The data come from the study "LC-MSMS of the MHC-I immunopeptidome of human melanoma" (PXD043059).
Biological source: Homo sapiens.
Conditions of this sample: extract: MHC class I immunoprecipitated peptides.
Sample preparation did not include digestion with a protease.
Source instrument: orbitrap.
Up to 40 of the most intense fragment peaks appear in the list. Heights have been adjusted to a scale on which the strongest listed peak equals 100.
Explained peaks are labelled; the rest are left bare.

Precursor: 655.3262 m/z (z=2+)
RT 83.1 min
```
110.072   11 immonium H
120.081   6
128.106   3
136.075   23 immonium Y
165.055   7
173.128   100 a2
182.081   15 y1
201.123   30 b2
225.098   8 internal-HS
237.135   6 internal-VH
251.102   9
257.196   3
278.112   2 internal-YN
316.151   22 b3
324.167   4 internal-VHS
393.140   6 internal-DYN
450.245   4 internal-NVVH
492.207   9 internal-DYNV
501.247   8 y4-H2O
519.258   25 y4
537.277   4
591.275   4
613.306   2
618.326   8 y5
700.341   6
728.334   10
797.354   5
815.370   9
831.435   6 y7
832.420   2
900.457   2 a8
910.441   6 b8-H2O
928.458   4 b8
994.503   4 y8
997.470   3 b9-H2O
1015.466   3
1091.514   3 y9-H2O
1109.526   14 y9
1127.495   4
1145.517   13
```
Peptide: SLDYNVVHSLY
Reliability: 99%
Explained intensity: 78% | Cleavages seen: 7 of 10 | Order not shown by the fragments: S1-L2, N5-V6, S9-L10